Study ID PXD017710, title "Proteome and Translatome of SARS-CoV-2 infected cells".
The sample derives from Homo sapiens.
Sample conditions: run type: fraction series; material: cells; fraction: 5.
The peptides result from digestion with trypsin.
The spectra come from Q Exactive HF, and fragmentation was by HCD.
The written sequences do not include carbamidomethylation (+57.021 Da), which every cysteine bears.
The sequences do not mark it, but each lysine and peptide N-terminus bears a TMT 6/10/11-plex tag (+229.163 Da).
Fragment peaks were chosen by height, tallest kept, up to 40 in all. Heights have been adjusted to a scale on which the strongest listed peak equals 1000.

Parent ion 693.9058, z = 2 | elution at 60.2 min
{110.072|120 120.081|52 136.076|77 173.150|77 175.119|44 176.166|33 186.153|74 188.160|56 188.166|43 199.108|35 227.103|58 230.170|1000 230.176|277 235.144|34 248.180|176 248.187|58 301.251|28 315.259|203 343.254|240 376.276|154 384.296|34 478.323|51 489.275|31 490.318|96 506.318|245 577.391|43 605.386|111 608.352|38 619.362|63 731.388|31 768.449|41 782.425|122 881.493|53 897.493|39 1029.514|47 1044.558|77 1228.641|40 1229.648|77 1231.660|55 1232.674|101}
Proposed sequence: IYVYENK (prob. 99%)
Matched intensity: 62%; Backbone bonds with an ion: 6 of 6; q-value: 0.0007; From protein: Ankyrin repeat and LEM domain-containing protein 2 (ANKLE2, Q86XL3); Location: 216-222; Observed mass: 1385.797 Da; Order taken from the database: none
Ions assigned: 376.28 = y1 | 490.32 = y2 | 619.36 = y3 | 782.43 = y4 | 881.49 = y5 | 1044.56 = y6 | 343.25 = b1 | 506.32 = b2 | 605.39 = b3 | 768.45 = b4 | 897.49 = b5 | 315.26 = a1 | 478.32 = a2 | 577.39 = a3 | 136.08 = immonium Y | 230.17 = cleaved tag